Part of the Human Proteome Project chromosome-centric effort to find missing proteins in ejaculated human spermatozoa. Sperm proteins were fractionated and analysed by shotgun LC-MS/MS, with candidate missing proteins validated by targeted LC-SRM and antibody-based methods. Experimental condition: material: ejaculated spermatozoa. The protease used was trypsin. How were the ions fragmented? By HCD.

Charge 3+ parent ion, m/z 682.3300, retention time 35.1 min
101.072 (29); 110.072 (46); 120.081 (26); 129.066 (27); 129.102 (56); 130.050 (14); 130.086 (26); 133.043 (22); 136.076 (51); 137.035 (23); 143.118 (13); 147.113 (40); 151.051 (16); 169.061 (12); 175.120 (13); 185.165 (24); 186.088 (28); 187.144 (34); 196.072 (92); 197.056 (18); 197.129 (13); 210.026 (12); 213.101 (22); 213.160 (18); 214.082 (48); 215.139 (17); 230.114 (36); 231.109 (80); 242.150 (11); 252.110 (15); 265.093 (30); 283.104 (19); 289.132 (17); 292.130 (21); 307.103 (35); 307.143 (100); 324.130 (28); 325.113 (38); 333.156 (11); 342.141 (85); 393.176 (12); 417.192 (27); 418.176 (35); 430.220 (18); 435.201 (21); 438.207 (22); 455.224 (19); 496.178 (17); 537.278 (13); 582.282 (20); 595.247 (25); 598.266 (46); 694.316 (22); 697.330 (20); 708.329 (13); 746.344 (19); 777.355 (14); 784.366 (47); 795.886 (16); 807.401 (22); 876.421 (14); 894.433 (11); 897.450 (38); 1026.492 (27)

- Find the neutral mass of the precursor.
  2043.968 Da, where the mass equals 3 times (m/z − 1.00728).

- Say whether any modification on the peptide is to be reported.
  Yes, acetylation on the N-terminus and carbamidomethylation on C16.

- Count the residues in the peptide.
  A total of 17 residues.

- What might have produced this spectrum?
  {"(ac)-NGQLVVDNHEISVYQC(cam)K": "near certain"}

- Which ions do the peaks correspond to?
  101.072 immonium Q, 110.072 immonium H, 129.066 a1, 129.102 y1-H2O, 130.086 y1-NH3, 133.043 immonium C(cam), 136.076 immonium Y, 147.113 y1, 185.165 int(LV-CO), 186.088 a2, 196.072 b2-H2O, 197.056 b2-NH3, 213.160 int(LV), 214.082 b2, 242.150 int(QL), 252.110 int(NH), 289.132 y2-H2O, 292.130 int(YQ), 307.143 y2, 324.130 b3-H2O, 325.113 b3-NH3, 342.141 b3, 417.192 y3-H2O, 418.176 y3-NH3, 435.201 y3, 455.224 b4, 496.178 int(DNHE), 582.282 y9++, 598.266 y4, 697.330 y5, 746.344 y12++, 784.366 y6, 795.886 y13++, 897.450 y7, 1026.492 y8

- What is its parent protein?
  Glyceraldehyde-3-phosphate dehydrogenase, testis-specific (GAPDHS, O14556), residues 135 to 151.

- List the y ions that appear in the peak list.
  y1, y2, y3, y4, y5, y6, y7, y8, y9, y12 and y13.

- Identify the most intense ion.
  The ion y2 gives the peak at m/z 307.143; it corresponds to the last 2 residues (CK), charge 1+.

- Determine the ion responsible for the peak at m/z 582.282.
  That's y9++ at m/z 582.282, in other words the last 9 residues (HEISVYQCK), charge 2+.